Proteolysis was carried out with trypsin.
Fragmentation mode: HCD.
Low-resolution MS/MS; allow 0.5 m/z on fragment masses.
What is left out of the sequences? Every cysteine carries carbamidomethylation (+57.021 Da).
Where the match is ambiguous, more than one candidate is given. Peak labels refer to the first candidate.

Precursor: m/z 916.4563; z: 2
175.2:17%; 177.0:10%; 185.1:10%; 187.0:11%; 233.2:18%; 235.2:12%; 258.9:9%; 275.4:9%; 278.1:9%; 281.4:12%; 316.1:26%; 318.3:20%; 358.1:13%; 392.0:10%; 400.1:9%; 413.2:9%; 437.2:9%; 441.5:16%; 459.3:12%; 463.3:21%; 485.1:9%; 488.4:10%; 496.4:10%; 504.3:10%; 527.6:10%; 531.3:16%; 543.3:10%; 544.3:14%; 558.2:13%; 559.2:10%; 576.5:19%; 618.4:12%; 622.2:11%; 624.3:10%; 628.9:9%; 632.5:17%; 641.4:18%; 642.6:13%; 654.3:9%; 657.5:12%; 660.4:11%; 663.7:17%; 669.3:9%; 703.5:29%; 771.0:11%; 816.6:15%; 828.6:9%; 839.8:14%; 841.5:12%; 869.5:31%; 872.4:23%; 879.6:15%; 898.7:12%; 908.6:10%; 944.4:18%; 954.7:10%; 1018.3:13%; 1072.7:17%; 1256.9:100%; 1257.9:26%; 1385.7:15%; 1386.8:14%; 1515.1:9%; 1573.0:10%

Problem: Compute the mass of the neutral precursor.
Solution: The expression (m/z − 1.00728) × 2 evaluates to 1830.898 Da.

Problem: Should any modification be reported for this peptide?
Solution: None to report.

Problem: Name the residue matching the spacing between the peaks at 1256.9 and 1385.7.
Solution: Gap: 128.8 | Match: glutamate (E) | Residue mass: 129.0

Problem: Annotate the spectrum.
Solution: 275.4 y2+ | 318.3 b3+ | 576.5 b5+ | 632.5 y5+ | 703.5 y6+ | 816.6 y7+ | 1072.7 y9+ | 1256.9 y11+ | 1257.9 y11+ isotope | 1385.7 y12+ | 1386.8 y12+ isotope

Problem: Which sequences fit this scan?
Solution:
#1 LFGEEPSQQIAEDLQK (prob. 99%)

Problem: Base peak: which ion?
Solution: For m/z 1256.9, the assignment is y11+: the last 11 residues (PSQQIAEDLQK), charge 1+.

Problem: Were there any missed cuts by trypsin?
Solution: No missed sites.